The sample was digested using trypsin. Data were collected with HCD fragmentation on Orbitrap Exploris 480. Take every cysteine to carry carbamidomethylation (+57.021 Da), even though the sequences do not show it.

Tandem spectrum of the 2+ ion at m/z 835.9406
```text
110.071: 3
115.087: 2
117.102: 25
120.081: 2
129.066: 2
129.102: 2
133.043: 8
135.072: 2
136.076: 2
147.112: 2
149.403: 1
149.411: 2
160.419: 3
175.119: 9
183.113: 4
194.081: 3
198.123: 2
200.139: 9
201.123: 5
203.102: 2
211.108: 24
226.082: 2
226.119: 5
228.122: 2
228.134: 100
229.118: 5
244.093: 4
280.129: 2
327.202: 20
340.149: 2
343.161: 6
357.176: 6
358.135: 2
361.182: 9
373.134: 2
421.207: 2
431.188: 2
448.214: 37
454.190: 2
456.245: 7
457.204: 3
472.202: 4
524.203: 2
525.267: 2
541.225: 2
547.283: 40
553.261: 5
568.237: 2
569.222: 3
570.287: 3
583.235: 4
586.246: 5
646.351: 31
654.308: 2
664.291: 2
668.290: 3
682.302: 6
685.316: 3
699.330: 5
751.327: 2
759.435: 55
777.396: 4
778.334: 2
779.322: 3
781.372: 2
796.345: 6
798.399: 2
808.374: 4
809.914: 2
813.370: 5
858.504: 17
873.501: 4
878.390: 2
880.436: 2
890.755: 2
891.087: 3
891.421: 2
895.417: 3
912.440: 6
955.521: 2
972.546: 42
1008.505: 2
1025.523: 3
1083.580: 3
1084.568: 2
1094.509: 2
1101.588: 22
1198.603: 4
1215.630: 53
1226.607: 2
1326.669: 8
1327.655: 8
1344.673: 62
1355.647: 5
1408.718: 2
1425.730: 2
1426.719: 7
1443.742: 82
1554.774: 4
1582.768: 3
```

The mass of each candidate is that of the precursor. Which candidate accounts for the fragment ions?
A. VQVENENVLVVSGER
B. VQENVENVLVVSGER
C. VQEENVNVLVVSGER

A
Matched b and y ions per candidate: 20 for A, 17 for B and 15 for C.

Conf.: 0.99
Peak annotations: y1 at 175.119 | a2 at 200.139 | VE-CO internal at 201.123 | b2-NH3 at 211.108 | EN-H2O internal at 226.082 | b2 at 228.134 | VE internal at 229.118 | EN internal at 244.093 | b3 at 327.202 | VEN internal at 343.161 | QVE internal at 357.176 | NEN internal at 358.135 | y3 at 361.182 | ENE internal at 373.134 | y4-NH3 at 431.188 | y4 at 448.214 | b4 at 456.245 | NENV internal at 457.204 | VENE internal at 472.202 | y5 at 547.283 | b5-NH3 at 553.261 | b5 at 570.287 | y6 at 646.351 | b6-NH3 at 682.302 | b6 at 699.330 | y7 at 759.435 | y14-H2O 2+ at 777.396 | b7-NH3 at 796.345 | b7 at 813.370 | y8 at 858.504 | b8-NH3 at 895.417 | b8 at 912.440 | y9-NH3 at 955.521 | y9 at 972.546 | b9-NH3 at 1008.505 | b9 at 1025.523 | y10-H2O at 1083.580 | y10-NH3 at 1084.568 | y10 at 1101.588 | y11-NH3 at 1198.603 | y11 at 1215.630 | y12-H2O at 1326.669 | y12-NH3 at 1327.655 | y12 at 1344.673 | y13-H2O at 1425.730 | y13-NH3 at 1426.719 | y13 at 1443.742 | y14-NH3 at 1554.774